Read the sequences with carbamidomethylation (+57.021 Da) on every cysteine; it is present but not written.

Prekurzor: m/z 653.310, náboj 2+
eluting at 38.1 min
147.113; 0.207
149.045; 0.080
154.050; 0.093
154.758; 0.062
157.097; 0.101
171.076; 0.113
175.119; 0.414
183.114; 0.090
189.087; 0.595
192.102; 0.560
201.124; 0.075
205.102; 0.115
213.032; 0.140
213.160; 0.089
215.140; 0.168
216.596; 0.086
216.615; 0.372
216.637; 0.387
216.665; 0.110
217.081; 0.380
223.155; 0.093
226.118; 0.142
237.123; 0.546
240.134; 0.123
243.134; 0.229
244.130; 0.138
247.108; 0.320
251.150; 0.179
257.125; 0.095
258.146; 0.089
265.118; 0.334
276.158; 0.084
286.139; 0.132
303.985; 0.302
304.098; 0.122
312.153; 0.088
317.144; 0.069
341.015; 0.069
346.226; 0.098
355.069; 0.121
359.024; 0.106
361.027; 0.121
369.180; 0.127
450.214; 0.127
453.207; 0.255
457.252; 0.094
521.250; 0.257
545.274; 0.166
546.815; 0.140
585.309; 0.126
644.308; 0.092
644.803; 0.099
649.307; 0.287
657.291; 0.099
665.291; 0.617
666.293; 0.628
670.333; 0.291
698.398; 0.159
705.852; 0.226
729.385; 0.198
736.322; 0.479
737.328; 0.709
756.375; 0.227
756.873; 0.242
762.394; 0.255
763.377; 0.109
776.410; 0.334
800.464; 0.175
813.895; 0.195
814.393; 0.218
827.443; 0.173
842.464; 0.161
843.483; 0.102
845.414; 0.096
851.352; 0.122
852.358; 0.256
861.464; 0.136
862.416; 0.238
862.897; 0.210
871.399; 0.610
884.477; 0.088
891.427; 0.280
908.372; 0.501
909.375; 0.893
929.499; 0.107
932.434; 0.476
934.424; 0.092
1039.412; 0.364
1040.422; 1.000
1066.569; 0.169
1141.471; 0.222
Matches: {"GDLEELQAQM[+15.9949]R": "strong, 90%"}
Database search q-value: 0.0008 | Protein's organism: Bos taurus | Observed mass: 1304.605 Da
Matched peaks: 175.119 [y1], 258.146 [a3], 286.139 [b3], 450.214 [y3], 457.252 [y4-CH4SO], 521.250 [y4], 585.309 [y5-CH4SO], 644.308 [prec-H2O++], 644.803 [prec-NH3++], 649.307 [y5], 698.398 [y6-CH4SO], 762.394 [y6], 891.427 [y7]
Probably mixed in: YTMGDAPDYDR, charge 2, m/z 652.27; its peaks: 265.118 [b2], 453.207 [y3], 665.291 [y5], 736.322 [y6], 851.352 [y7], 908.372 [y8], 1039.412 [y9]

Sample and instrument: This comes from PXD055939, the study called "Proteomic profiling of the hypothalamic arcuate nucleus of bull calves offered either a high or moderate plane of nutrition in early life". Organism of origin: Bos taurus. Experimental condition: material: hypothalamic arcuate nucleus. Protease used: trypsin. Instrument used: Q Exactive HF. Fragmentation used: HCD.